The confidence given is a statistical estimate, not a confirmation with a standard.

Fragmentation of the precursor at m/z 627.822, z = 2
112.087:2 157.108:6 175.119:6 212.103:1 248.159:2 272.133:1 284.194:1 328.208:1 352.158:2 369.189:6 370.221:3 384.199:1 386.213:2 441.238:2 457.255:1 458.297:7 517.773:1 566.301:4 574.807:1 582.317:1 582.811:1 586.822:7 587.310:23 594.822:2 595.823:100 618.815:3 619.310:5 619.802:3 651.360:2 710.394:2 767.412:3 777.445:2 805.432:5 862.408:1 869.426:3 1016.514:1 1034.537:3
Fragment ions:
  175.12 y1 +R
  386.21 y3 +PN
  457.26 y4 +A
  710.39 y7 +GPV
  869.43 b9
  157.11 y1-H2O
  272.13 y2-NH3
  369.19 y3-NH3
  1034.54 y11-CH4SO
  805.43 b9-CH4SO
  595.82 parent-CH4SO^2
  618.82 parent-H2O^2
  619.31 parent-NH3^2
  112.09 imm(R-NH3)
Suggested sequence: RPGSM[+15.9949]GPVAPNR (highly likely, 90%)
PTMs: oxidation on M5
Monoisotopic mass: 1253.6299 Da
Share of listed intensity explained: 66%
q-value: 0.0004
From protein: Large ribosomal subunit protein uL3 (rplC, Q04MN6)
Location: 140-151
Precursor neutral mass: 1253.629 Da
Order taken from the database: R1-M5, G6-V8, P10-N11

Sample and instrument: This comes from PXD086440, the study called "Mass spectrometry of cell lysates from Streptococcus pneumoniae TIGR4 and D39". Organisms in this study: Streptococcus pneumoniae TIGR4 and Streptococcus pneumoniae D39. The peptides come from proteins digested with trypsin. MS instrument: Q Exactive HF | fragmentation: HCD.